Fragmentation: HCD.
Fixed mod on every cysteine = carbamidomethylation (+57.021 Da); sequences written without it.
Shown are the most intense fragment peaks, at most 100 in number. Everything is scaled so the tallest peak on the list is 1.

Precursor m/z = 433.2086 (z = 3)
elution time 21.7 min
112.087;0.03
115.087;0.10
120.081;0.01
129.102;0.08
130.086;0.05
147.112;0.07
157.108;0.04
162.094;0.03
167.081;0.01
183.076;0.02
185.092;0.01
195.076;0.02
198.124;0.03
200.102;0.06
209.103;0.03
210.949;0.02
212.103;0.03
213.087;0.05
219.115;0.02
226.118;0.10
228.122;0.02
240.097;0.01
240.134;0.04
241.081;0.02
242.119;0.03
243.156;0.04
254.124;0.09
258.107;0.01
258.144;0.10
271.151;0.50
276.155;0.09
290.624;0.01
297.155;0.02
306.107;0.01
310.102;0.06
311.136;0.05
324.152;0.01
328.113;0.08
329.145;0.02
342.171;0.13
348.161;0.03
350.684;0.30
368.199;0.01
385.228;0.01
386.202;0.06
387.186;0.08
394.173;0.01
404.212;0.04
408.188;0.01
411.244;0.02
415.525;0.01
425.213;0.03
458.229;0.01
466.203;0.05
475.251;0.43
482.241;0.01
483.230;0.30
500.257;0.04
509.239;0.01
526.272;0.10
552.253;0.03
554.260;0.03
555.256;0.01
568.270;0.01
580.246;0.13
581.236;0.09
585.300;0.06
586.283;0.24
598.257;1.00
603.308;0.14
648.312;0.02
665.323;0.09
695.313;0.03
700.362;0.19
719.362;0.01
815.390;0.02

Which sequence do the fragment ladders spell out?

For precursor m/z 433.2086 and charge 3+: neutral mass 1296.604 Da.

y series, read from the C-terminus, starting from water plus a proton (19.018):
y1 147.112: +128.094 = K
y2 276.155: +129.043 = E
y3 404.212: +128.057 = Q
y4 475.251: +71.039 = A
y5 603.308: +128.057 = Q
y6 700.362: +97.054 = P
y7 815.390: +115.028 = D
From the last y ion to the intact peptide (MH+): 482.22 = a gap, left open

b series, N-terminal end first, starting from the mass of a proton (1.007):
b2 271.151: +270.144 = a gap (could be N + R, in either order)
b3 368.199: +97.048 = P
b4 483.230: +115.031 = D
b5 598.257: +115.027 = D
b6 695.313: +97.056 = P

Together the steps give <gap 270.144>PDDPQAQEK, with each open stretch written as its mass.

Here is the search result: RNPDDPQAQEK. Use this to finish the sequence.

270.144: RN, 270.144 by calculation
The whole peptide comes to 1296.606 Da, against 1296.604 measured.

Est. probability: 99%
Explained peaks: 112.087 is imm. R-NH3; 129.102 is y1-H2O; 130.086 is y1-NH3; 147.112 is y1; 185.092 is internal-PD-CO; 198.124 is internal-PQ-CO; 200.102 is internal-QA; 212.103 is internal-NP; 213.087 is internal-PD; 226.118 is internal-PQ; 240.097 is internal-QE-H2O; 242.119 is b4 2+; 243.156 is a2; 254.124 is b2-NH3; 258.107 is internal-QE; 258.144 is y2-H2O; 271.151 is b2; 276.155 is y2; 290.624 is b5-H2O 2+; 297.155 is internal-PQA; 311.136 is internal-AQE-H2O; 328.113 is internal-PDD; 329.145 is internal-AQE; 342.171 is y6-NH3 2+; 348.161 is b6 2+; 350.684 is y6 2+; 368.199 is b3; 386.202 is y3-H2O; 387.186 is y3-NH3; 404.212 is y3; 425.213 is internal-PQAQ; 466.203 is b4-NH3; 475.251 is y4; 483.230 is b4; 580.246 is b5-H2O; 581.236 is b5-NH3; 585.300 is y5-H2O; 586.283 is y5-NH3; 598.257 is b5; 603.308 is y5; 695.313 is b6; 700.362 is y6; 815.390 is y7